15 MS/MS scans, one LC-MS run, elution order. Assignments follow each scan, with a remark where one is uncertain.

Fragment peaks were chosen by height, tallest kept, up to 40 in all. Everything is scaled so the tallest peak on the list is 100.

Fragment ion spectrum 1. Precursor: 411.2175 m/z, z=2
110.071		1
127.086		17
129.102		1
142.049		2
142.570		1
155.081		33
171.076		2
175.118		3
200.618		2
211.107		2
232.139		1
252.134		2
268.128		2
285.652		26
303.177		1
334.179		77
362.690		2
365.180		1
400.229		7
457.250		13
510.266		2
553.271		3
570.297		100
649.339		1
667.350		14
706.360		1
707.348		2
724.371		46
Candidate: PGPPGPSGR (likely)
Neutral mass: 820.420 Da
Assigned peaks:
110.071		1 (n/a)
127.086		17 (a2)
129.102		1 (n/a)
142.049		2 (n/a)
142.570		1 (n/a)
155.081		33 (b2)
171.076		2 (n/a)
175.118		3 (y1)
200.618		2 (n/a)
211.107		2 (n/a)
232.139		1 (y2)
252.134		2 (b3)
268.128		2 (n/a)
285.652		26 (y6^2+)
303.177		1 (n/a)
334.179		77 (y7^2+)
362.690		2 (y8^2+)
365.180		1 (n/a)
400.229		7 (n/a)
457.250		13 (n/a)
510.266		2 (n/a)
553.271		3 (y6-NH3)
570.297		100 (y6)
649.339		1 (y7-H2O)
667.350		14 (y7)
706.360		1 (y8-H2O)
707.348		2 (y8-NH3)
724.371		46 (y8)

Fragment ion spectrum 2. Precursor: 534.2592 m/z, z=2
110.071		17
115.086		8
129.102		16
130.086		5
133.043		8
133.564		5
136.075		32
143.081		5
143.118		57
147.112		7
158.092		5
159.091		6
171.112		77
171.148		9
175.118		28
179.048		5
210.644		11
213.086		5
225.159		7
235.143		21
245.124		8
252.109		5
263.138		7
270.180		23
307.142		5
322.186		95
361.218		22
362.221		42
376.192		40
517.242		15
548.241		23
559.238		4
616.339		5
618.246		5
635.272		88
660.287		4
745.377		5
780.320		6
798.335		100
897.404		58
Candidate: AVVYSGDSGGR (confident)
Mods: none; Theoretical neutral mass: 1066.5043 Da; Precursor mass error: -0.5 ppm; Share of listed intensity explained: 64%; Bond coverage: 6 of 10; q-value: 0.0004; Neutral mass: 1066.504 Da
Assigned peaks:
110.071		17 (n/a)
115.086		8 (n/a)
129.102		16 (n/a)
130.086		5 (n/a)
133.043		8 (n/a)
133.564		5 (n/a)
136.075		32 (imm. Y)
143.081		5 (n/a)
143.118		57 (a2)
147.112		7 (n/a)
158.092		5 (y1-NH3)
159.091		6 (n/a)
171.112		77 (b2)
171.148		9 (n/a)
175.118		28 (y1)
179.048		5 (n/a)
210.644		11 (n/a)
213.086		5 (n/a)
225.159		7 (n/a)
235.143		21 (internal VY-CO)
245.124		8 (n/a)
252.109		5 (n/a)
263.138		7 (internal VY)
270.180		23 (b3)
307.142		5 (n/a)
322.186		95 (n/a)
361.218		22 (n/a)
362.221		42 (n/a)
376.192		40 (y4)
517.242		15 (n/a)
548.241		23 (y6)
559.238		4 (n/a)
616.339		5 (n/a)
618.246		5 (y7-NH3)
635.272		88 (y7)
660.287		4 (n/a)
745.377		5 (n/a)
780.320		6 (y8-H2O)
798.335		100 (y8)
897.404		58 (y9)

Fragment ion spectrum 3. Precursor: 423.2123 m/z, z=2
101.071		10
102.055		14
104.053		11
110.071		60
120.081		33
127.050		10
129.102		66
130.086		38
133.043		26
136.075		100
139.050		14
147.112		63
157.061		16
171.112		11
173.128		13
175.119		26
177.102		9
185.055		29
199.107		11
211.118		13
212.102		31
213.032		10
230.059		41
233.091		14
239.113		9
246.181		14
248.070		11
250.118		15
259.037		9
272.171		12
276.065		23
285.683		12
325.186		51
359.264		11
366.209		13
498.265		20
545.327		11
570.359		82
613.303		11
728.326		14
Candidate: C(cam)DPNLVK (probable)
Mods: carbamidomethylation on C1; Theoretical neutral mass: 844.4113 Da; Precursor mass error: -1.5 ppm; Share of listed intensity explained: 40%; Bond coverage: 4 of 6; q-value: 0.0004; Neutral mass: 844.410 Da
Assigned peaks:
101.071		10 (n/a)
102.055		14 (n/a)
104.053		11 (n/a)
110.071		60 (n/a)
120.081		33 (n/a)
127.050		10 (n/a)
129.102		66 (y1-H2O)
130.086		38 (y1-NH3)
133.043		26 (a1)
136.075		100 (n/a)
139.050		14 (n/a)
147.112		63 (y1)
157.061		16 (n/a)
171.112		11 (n/a)
173.128		13 (n/a)
175.119		26 (n/a)
177.102		9 (n/a)
185.055		29 (n/a)
199.107		11 (n/a)
211.118		13 (n/a)
212.102		31 (n/a)
213.032		10 (n/a)
230.059		41 (n/a)
233.091		14 (n/a)
239.113		9 (n/a)
246.181		14 (y2)
248.070		11 (a2)
250.118		15 (n/a)
259.037		9 (n/a)
272.171		12 (n/a)
276.065		23 (b2)
285.683		12 (y5^2+)
325.186		51 (internal PNL)
359.264		11 (y3)
366.209		13 (n/a)
498.265		20 (n/a)
545.327		11 (n/a)
570.359		82 (y5)
613.303		11 (n/a)
728.326		14 (n/a)

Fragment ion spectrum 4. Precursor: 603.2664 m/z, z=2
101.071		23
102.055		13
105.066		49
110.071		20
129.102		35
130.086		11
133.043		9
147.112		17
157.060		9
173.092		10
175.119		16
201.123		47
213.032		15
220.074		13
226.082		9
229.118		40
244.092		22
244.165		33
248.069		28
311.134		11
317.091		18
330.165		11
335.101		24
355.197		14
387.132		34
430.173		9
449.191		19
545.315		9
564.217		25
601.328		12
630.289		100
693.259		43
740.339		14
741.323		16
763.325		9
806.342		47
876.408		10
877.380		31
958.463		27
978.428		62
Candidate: SC(cam)SLQPC(cam)EPK (confident)
Mods: carbamidomethylation on C2 and carbamidomethylation on C7; Theoretical neutral mass: 1204.5216 Da; Precursor mass error: -2.8 ppm; Share of listed intensity explained: 46%; Bond coverage: 5 of 9; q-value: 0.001; Neutral mass: 1204.518 Da
Assigned peaks:
101.071		23 (imm. Q)
102.055		13 (imm. E)
105.066		49 (n/a)
110.071		20 (n/a)
129.102		35 (y1-H2O)
130.086		11 (y1-NH3)
133.043		9 (imm. C(cam))
147.112		17 (y1)
157.060		9 (n/a)
173.092		10 (n/a)
175.119		16 (n/a)
201.123		47 (n/a)
213.032		15 (n/a)
220.074		13 (a2)
226.082		9 (n/a)
229.118		40 (n/a)
244.092		22 (n/a)
244.165		33 (y2)
248.069		28 (b2)
311.134		11 (n/a)
317.091		18 (b3-H2O)
330.165		11 (n/a)
335.101		24 (b3)
355.197		14 (y3-H2O)
387.132		34 (internal PC(cam)E)
430.173		9 (b4-H2O)
449.191		19 (n/a)
545.315		9 (n/a)
564.217		25 (n/a)
601.328		12 (n/a)
630.289		100 (y5)
693.259		43 (n/a)
740.339		14 (y6-H2O)
741.323		16 (y6-NH3)
763.325		9 (n/a)
806.342		47 (n/a)
876.408		10 (n/a)
877.380		31 (n/a)
958.463		27 (y8)
978.428		62 (n/a)

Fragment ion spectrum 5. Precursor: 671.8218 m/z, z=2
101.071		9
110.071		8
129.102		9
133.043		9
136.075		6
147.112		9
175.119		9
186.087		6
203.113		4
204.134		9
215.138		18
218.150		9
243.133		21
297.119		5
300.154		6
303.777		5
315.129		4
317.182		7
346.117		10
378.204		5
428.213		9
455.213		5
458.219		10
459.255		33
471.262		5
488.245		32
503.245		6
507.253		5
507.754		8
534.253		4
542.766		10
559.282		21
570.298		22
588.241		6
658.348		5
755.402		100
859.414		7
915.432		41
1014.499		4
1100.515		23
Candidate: LEGQC(cam)PVAPSER (confident)
Mods: carbamidomethylation on C5; Theoretical neutral mass: 1341.6347 Da; Precursor mass error: -4.2 ppm; Share of listed intensity explained: 66%; Bond coverage: 8 of 11; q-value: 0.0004; Neutral mass: 1341.629 Da
Assigned peaks:
101.071		9 (imm. Q)
110.071		8 (n/a)
129.102		9 (n/a)
133.043		9 (imm. C(cam))
136.075		6 (n/a)
147.112		9 (n/a)
175.119		9 (y1)
186.087		6 (internal GQ)
203.113		4 (n/a)
204.134		9 (n/a)
215.138		18 (a2)
218.150		9 (n/a)
243.133		21 (b2)
297.119		5 (internal EGQ-H2O)
300.154		6 (b3)
303.777		5 (n/a)
315.129		4 (internal EGQ)
317.182		7 (n/a)
346.117		10 (internal GQC(cam))
378.204		5 (y7^2+)
428.213		9 (b4)
455.213		5 (n/a)
458.219		10 (y8^2+)
459.255		33 (n/a)
471.262		5 (n/a)
488.245		32 (y4)
503.245		6 (n/a)
507.253		5 (n/a)
507.754		8 (n/a)
534.253		4 (n/a)
542.766		10 (n/a)
559.282		21 (y5)
570.298		22 (n/a)
588.241		6 (b5)
658.348		5 (y6)
755.402		100 (y7)
859.414		7 (n/a)
915.432		41 (y8)
1014.499		4 (n/a)
1100.515		23 (y10)

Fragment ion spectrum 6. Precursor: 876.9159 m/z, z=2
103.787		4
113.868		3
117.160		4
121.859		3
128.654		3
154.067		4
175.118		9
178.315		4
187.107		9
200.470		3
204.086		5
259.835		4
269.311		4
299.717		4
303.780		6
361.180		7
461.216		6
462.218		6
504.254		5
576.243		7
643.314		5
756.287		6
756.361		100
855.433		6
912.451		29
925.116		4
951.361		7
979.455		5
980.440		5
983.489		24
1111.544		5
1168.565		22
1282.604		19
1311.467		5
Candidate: GQDGLNGQAGVP(ox)GPQGER (likely)
Neutral mass: 1751.817 Da
Assigned peaks:
103.787		4 (n/a)
113.868		3 (n/a)
117.160		4 (n/a)
121.859		3 (n/a)
128.654		3 (n/a)
154.067		4 (n/a)
175.118		9 (y1)
178.315		4 (n/a)
187.107		9 (n/a)
200.470		3 (n/a)
204.086		5 (n/a)
259.835		4 (n/a)
269.311		4 (n/a)
299.717		4 (n/a)
303.780		6 (n/a)
361.180		7 (y3)
461.216		6 (n/a)
462.218		6 (n/a)
504.254		5 (n/a)
576.243		7 (n/a)
643.314		5 (y6)
756.287		6 (n/a)
756.361		100 (y7)
855.433		6 (y8)
912.451		29 (y9)
925.116		4 (n/a)
951.361		7 (n/a)
979.455		5 (b11-H2O)
980.440		5 (b11-NH3)
983.489		24 (y10)
1111.544		5 (y11)
1168.565		22 (y12)
1282.604		19 (y13)
1311.467		5 (n/a)

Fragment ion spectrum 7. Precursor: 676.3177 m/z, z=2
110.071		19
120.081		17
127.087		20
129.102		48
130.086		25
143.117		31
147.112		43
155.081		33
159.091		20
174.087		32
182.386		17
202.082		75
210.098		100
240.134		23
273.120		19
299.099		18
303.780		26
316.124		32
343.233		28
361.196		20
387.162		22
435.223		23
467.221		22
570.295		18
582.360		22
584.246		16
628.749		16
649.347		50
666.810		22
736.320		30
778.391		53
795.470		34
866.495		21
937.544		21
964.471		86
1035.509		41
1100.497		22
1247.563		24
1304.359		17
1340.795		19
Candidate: NSNAWESSQSIK picked at isotope +1 (confident)
Mods: none; Theoretical neutral mass: 1349.6212 Da; Share of listed intensity explained: 48%; Bond coverage: 6 of 11; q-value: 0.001; Neutral mass: 1350.621 Da (M+1 peak)
Assigned peaks:
110.071		19 (n/a)
120.081		17 (n/a)
127.087		20 (n/a)
129.102		48 (y1-H2O)
130.086		25 (y1-NH3)
143.117		31 (n/a)
147.112		43 (y1)
155.081		33 (n/a)
159.091		20 (imm. W)
174.087		32 (a2)
182.386		17 (n/a)
202.082		75 (b2)
210.098		100 (n/a)
240.134		23 (n/a)
273.120		19 (internal SNA)
299.099		18 (b3-NH3)
303.780		26 (n/a)
316.124		32 (b3)
343.233		28 (n/a)
361.196		20 (n/a)
387.162		22 (b4)
435.223		23 (n/a)
467.221		22 (n/a)
570.295		18 (n/a)
582.360		22 (n/a)
584.246		16 (n/a)
628.749		16 (n/a)
649.347		50 (y6)
666.810		22 (precursor-H2O^2+)
736.320		30 (n/a)
778.391		53 (y7)
795.470		34 (n/a)
866.495		21 (n/a)
937.544		21 (n/a)
964.471		86 (y8)
1035.509		41 (y9)
1100.497		22 (n/a)
1247.563		24 (n/a)
1304.359		17 (n/a)
1340.795		19 (n/a)

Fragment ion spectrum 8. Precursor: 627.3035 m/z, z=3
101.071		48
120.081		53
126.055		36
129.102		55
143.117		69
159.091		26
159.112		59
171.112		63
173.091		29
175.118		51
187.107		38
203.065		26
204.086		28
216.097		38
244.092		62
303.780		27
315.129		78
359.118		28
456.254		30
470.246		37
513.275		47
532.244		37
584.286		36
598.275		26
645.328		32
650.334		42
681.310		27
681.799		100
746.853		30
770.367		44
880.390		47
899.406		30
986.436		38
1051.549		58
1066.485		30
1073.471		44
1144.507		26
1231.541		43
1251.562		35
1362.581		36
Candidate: VATDLQGGASVDDHGPSPR picked at isotope +1 (confident)
Mods: none; Theoretical neutral mass: 1877.8868 Da; Share of listed intensity explained: 39%; Bond coverage: 9 of 18; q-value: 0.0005; Neutral mass: 1878.889 Da (M+1 peak)
Assigned peaks:
101.071		48 (imm. Q)
120.081		53 (n/a)
126.055		36 (n/a)
129.102		55 (n/a)
143.117		69 (a2)
159.091		26 (n/a)
159.112		59 (n/a)
171.112		63 (b2)
173.091		29 (n/a)
175.118		51 (y1)
187.107		38 (n/a)
203.065		26 (n/a)
204.086		28 (n/a)
216.097		38 (internal GAS)
244.092		62 (n/a)
303.780		27 (n/a)
315.129		78 (n/a)
359.118		28 (n/a)
456.254		30 (y4)
470.246		37 (n/a)
513.275		47 (y5)
532.244		37 (n/a)
584.286		36 (n/a)
598.275		26 (n/a)
645.328		32 (n/a)
650.334		42 (y6)
681.310		27 (y14-H2O^2+)
681.799		100 (y14-NH3^2+)
746.853		30 (y15^2+)
770.367		44 (n/a)
880.390		47 (y8)
899.406		30 (n/a)
986.436		38 (n/a)
1051.549		58 (n/a)
1066.485		30 (y10)
1073.471		44 (n/a)
1144.507		26 (n/a)
1231.541		43 (n/a)
1251.562		35 (y13)
1362.581		36 (n/a)

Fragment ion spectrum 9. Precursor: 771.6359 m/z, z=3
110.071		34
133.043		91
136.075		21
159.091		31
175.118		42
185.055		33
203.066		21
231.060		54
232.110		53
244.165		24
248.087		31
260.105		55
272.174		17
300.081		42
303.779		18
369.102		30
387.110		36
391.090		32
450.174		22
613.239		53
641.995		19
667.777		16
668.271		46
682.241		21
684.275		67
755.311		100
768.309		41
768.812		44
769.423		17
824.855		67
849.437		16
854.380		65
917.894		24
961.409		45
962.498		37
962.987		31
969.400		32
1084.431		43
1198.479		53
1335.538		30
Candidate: DDC(cam)SWIAEHNDDVAAYC(cam)DR picked at isotope +1 (confident)
Mods: carbamidomethylation on C3 and carbamidomethylation on C17; Theoretical neutral mass: 2310.8906 Da; Share of listed intensity explained: 68%; Bond coverage: 15 of 18; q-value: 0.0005; Neutral mass: 2311.886 Da (M+1 peak)
Assigned peaks:
110.071		34 (imm. H)
133.043		91 (imm. C(cam))
136.075		21 (imm. Y)
159.091		31 (imm. W)
175.118		42 (y1)
185.055		33 (n/a)
203.066		21 (a2)
231.060		54 (b2)
232.110		53 (n/a)
244.165		24 (n/a)
248.087		31 (n/a)
260.105		55 (n/a)
272.174		17 (n/a)
300.081		42 (n/a)
303.779		18 (n/a)
369.102		30 (n/a)
387.110		36 (n/a)
391.090		32 (b3)
450.174		22 (y3)
613.239		53 (y4)
641.995		19 (n/a)
667.777		16 (n/a)
668.271		46 (y11^2+)
682.241		21 (n/a)
684.275		67 (y5)
755.311		100 (y6)
768.309		41 (y13^2+)
768.812		44 (y13^2+ isotope)
769.423		17 (n/a)
824.855		67 (y14^2+)
849.437		16 (n/a)
854.380		65 (y7)
917.894		24 (y15^2+)
961.409		45 (y16^2+)
962.498		37 (n/a)
962.987		31 (n/a)
969.400		32 (y8)
1084.431		43 (y9)
1198.479		53 (y10)
1335.538		30 (y11)

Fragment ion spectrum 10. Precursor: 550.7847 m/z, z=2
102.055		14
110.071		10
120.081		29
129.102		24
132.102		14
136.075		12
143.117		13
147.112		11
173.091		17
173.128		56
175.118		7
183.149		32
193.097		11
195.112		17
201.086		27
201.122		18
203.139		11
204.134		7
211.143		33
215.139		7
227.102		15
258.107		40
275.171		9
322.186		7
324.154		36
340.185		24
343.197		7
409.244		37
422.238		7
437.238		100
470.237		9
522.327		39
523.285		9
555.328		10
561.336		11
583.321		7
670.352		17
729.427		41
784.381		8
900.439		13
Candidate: SLTEFTFAGK (confident)
Mods: none; Theoretical neutral mass: 1099.5550 Da; Precursor mass error: -0.1 ppm; Share of listed intensity explained: 26%; Bond coverage: 7 of 9; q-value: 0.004; Neutral mass: 1099.555 Da
Assigned peaks:
102.055		14 (imm. E)
110.071		10 (n/a)
120.081		29 (imm. F)
129.102		24 (y1-H2O)
132.102		14 (n/a)
136.075		12 (n/a)
143.117		13 (n/a)
147.112		11 (y1)
173.091		17 (n/a)
173.128		56 (a2)
175.118		7 (n/a)
183.149		32 (n/a)
193.097		11 (n/a)
195.112		17 (n/a)
201.086		27 (n/a)
201.122		18 (b2)
203.139		11 (n/a)
204.134		7 (y2)
211.143		33 (n/a)
215.139		7 (n/a)
227.102		15 (n/a)
258.107		40 (n/a)
275.171		9 (y3)
322.186		7 (n/a)
324.154		36 (n/a)
340.185		24 (n/a)
343.197		7 (n/a)
409.244		37 (n/a)
422.238		7 (y4)
437.238		100 (n/a)
470.237		9 (n/a)
522.327		39 (n/a)
523.285		9 (y5)
555.328		10 (n/a)
561.336		11 (n/a)
583.321		7 (n/a)
670.352		17 (y6)
729.427		41 (n/a)
784.381		8 (n/a)
900.439		13 (y8)

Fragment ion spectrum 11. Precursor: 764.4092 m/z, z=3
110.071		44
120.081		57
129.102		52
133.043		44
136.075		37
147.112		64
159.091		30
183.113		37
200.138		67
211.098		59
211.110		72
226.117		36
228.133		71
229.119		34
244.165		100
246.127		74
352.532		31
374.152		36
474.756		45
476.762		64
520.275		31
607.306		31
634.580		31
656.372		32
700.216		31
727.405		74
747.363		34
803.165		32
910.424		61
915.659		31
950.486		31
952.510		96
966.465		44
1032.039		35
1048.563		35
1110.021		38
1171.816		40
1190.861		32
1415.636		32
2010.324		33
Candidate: QVGIFGVHQVC(cam)LPQAAGAAAAPK picked at isotope +1 (probable)
Mods: carbamidomethylation on C11; Theoretical neutral mass: 2289.2052 Da; Share of listed intensity explained: 53%; Bond coverage: 6 of 22; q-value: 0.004; Neutral mass: 2290.206 Da (M+1 peak)
Assigned peaks:
110.071		44 (imm. H)
120.081		57 (imm. F)
129.102		52 (y1-H2O)
133.043		44 (imm. C(cam))
136.075		37 (n/a)
147.112		64 (y1)
159.091		30 (n/a)
183.113		37 (n/a)
200.138		67 (a2)
211.098		59 (n/a)
211.110		72 (b2-NH3)
226.117		36 (internal PQ)
228.133		71 (b2)
229.119		34 (n/a)
244.165		100 (y2)
246.127		74 (n/a)
352.532		31 (n/a)
374.152		36 (n/a)
474.756		45 (b9-H2O^2+)
476.762		64 (y11^2+)
520.275		31 (n/a)
607.306		31 (n/a)
634.580		31 (n/a)
656.372		32 (y8)
700.216		31 (n/a)
727.405		74 (y9)
747.363		34 (n/a)
803.165		32 (n/a)
910.424		61 (n/a)
915.659		31 (n/a)
950.486		31 (n/a)
952.510		96 (y11)
966.465		44 (n/a)
1032.039		35 (y21^2+)
1048.563		35 (b10-NH3)
1110.021		38 (n/a)
1171.816		40 (n/a)
1190.861		32 (n/a)
1415.636		32 (n/a)
2010.324		33 (n/a)

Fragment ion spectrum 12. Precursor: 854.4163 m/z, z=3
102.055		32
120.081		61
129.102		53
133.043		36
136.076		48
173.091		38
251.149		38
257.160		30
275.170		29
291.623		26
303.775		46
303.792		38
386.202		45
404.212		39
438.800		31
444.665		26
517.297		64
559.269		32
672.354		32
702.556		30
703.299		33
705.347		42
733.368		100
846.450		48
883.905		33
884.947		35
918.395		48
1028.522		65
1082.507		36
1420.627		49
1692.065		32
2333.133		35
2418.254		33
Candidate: ATEKELGGLELDTDDQLTN(deam)IEQK (probable)
Mods: deamidation on N19; Theoretical neutral mass: 2560.2392 Da; Precursor mass error: -4.7 ppm; Share of listed intensity explained: 48%; Bond coverage: 10 of 22; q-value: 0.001; Neutral mass: 2560.227 Da
Assigned peaks:
102.055		32 (imm. E)
120.081		61 (n/a)
129.102		53 (y1-H2O)
133.043		36 (n/a)
136.076		48 (n/a)
173.091		38 (b2)
251.149		38 (n/a)
257.160		30 (y2-H2O)
275.170		29 (y2)
291.623		26 (n/a)
303.775		46 (n/a)
303.792		38 (n/a)
386.202		45 (y3-H2O)
404.212		39 (y3)
438.800		31 (n/a)
444.665		26 (n/a)
517.297		64 (y4)
559.269		32 (b5)
672.354		32 (b6)
702.556		30 (n/a)
703.299		33 (n/a)
705.347		42 (n/a)
733.368		100 (y6)
846.450		48 (y7)
883.905		33 (n/a)
884.947		35 (n/a)
918.395		48 (n/a)
1028.522		65 (b10)
1082.507		36 (n/a)
1420.627		49 (y12)
1692.065		32 (n/a)
2333.133		35 (n/a)
2418.254		33 (n/a)

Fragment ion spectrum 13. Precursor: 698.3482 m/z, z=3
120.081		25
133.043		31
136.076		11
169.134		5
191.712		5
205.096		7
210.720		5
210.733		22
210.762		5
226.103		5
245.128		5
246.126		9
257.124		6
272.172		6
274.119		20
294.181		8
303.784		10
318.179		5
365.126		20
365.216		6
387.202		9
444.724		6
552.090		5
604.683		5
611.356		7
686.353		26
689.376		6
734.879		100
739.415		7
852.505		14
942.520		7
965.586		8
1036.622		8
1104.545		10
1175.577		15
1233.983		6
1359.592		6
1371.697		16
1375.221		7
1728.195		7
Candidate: GFC(cam)LFPPVAGTC(cam)K(cam)ESLPR (unlikely)
Neutral mass: 2092.023 Da
Assigned peaks:
120.081		25 (imm. F)
133.043		31 (imm. C(cam))
136.076		11 (n/a)
169.134		5 (n/a)
191.712		5 (n/a)
205.096		7 (b2)
210.720		5 (n/a)
210.733		22 (n/a)
210.762		5 (n/a)
226.103		5 (n/a)
245.128		5 (internal FP)
246.126		9 (internal C(cam)L-CO)
257.124		6 (n/a)
272.172		6 (y2)
274.119		20 (internal C(cam)L)
294.181		8 (internal PPV)
303.784		10 (n/a)
318.179		5 (n/a)
365.126		20 (b3)
365.216		6 (internal PPVA)
387.202		9 (n/a)
444.724		6 (n/a)
552.090		5 (n/a)
604.683		5 (n/a)
611.356		7 (n/a)
686.353		26 (y12^2+)
689.376		6 (n/a)
734.879		100 (y13^2+)
739.415		7 (n/a)
852.505		14 (n/a)
942.520		7 (n/a)
965.586		8 (n/a)
1036.622		8 (n/a)
1104.545		10 (y9)
1175.577		15 (y10)
1233.983		6 (n/a)
1359.592		6 (n/a)
1371.697		16 (y12)
1375.221		7 (n/a)
1728.195		7 (n/a)

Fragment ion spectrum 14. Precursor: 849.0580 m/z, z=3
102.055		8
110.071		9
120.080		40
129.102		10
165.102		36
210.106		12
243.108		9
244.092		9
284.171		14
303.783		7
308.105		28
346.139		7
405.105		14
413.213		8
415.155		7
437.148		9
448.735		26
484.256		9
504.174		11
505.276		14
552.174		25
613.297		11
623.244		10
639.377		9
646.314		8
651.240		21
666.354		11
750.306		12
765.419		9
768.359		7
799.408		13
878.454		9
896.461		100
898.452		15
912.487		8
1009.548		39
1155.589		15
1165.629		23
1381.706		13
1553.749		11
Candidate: none found
Neutral mass: 2544.152 Da

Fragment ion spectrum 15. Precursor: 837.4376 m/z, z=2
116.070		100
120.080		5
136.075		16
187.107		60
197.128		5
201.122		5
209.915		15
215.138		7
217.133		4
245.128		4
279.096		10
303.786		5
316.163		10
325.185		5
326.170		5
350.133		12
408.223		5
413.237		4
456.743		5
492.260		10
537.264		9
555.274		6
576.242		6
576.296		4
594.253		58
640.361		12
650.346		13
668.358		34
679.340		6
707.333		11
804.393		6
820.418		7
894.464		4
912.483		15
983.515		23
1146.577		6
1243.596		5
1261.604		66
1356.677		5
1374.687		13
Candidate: ITEGGPLPFAYDILAP (probable)
Mods: none; Theoretical neutral mass: 1672.8712 Da; Precursor mass error: -6.3 ppm; Share of listed intensity explained: 88%; Bond coverage: 10 of 15; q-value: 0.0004; Neutral mass: 1672.861 Da
Assigned peaks:
116.070		100 (y1)
120.080		5 (imm. F)
136.075		16 (imm. Y)
187.107		60 (y2)
197.128		5 (b2-H2O)
201.122		5 (n/a)
209.915		15 (n/a)
215.138		7 (b2)
217.133		4 (internal PF-CO)
245.128		4 (internal PF)
279.096		10 (internal YD)
303.786		5 (n/a)
316.163		10 (internal PFA)
325.185		5 (internal GGPL)
326.170		5 (b3-H2O)
350.133		12 (internal AYD)
408.223		5 (n/a)
413.237		4 (internal DILA)
456.743		5 (n/a)
492.260		10 (n/a)
537.264		9 (b6-H2O)
555.274		6 (b6)
576.242		6 (n/a)
576.296		4 (n/a)
594.253		58 (internal PFAYD)
640.361		12 (a7)
650.346		13 (b7-H2O)
668.358		34 (b7)
679.340		6 (n/a)
707.333		11 (internal PFAYDI)
804.393		6 (n/a)
820.418		7 (n/a)
894.464		4 (b9-H2O)
912.483		15 (b9)
983.515		23 (b10)
1146.577		6 (b11)
1243.596		5 (b12-H2O)
1261.604		66 (b12)
1356.677		5 (b13-H2O)
1374.687		13 (b13)

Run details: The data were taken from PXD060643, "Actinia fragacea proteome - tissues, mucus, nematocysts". Species sampled: Actinia fragacea. Experimental condition: extract: SDT buffer protein extract, trypsin digest. The digesting enzyme was trypsin. MS/MS on Q Exactive HF, fragmentation by HCD.